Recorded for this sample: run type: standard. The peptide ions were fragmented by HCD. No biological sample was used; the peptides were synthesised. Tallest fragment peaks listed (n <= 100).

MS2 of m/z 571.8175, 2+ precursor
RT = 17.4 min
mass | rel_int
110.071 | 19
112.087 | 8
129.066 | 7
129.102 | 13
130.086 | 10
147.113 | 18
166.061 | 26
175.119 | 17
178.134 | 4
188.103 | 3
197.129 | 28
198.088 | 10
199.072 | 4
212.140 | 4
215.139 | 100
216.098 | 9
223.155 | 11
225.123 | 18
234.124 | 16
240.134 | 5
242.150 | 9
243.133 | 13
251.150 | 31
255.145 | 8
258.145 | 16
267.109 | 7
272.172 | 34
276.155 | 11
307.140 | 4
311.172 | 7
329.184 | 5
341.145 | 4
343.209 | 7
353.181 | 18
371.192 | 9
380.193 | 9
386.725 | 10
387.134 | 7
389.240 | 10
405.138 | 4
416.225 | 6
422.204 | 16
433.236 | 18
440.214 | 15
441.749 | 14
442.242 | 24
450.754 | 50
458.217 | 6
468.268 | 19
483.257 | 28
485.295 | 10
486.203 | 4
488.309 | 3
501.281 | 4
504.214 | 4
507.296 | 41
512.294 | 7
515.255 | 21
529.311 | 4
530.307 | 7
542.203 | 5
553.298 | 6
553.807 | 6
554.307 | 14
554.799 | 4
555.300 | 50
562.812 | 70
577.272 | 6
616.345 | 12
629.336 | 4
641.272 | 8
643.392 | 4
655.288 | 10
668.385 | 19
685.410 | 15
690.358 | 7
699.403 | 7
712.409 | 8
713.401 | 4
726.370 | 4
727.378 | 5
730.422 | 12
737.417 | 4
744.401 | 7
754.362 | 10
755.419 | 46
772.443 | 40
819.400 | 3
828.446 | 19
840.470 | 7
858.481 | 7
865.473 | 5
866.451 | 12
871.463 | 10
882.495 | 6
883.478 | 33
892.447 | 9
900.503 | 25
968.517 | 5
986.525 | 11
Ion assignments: y_1 = 175.119 | y_2 = 272.172 | y_4 = 485.295 | y_6 = 685.410 | y_6^2 = 343.209 | y_7 = 772.443 | y_7^2 = 386.725 | y_8 = 900.503 | y_8^2 = 450.754 | y_9^2 = 507.296 | b_2 = 243.133 | b_3 = 371.192 | b_8 = 871.463 | b_9 = 968.517 | y_2-17 = 255.145 | y_4-17 = 468.268 | y_5-17 = 555.300 | y_6-17 = 668.385 | y_7-17 = 755.419 | y_8-18 = 882.495 | y_8-17 = 883.478 | y_8-18^2 = 441.749 | y_8-17^2 = 442.242 | b_2-18 = 225.123 | b_3-18 = 353.181 | b_4-18 = 440.214 | b_5-18 = 553.298 | a_2 = 215.139 | prec-18^2 = 562.812 | int(QS-28) = 188.103 | int(QS-18) = 198.088 | int(QS) = 216.098 | int(LSG-18) = 240.134 | int(IQ) = 242.150 | int(LSG) = 258.145 | int(IQS-18) = 311.172 | int(IQS) = 329.184 | R-17 immonium = 112.087
ID: EIQSLSGRPR
Posterior probability: 0.99
Explained intensity: 58%
Backbone bonds with an ion: 7 of 9
Precursor neutral mass: 1141.620 Da
Stretches of unproven order: L5-S6, G7-R8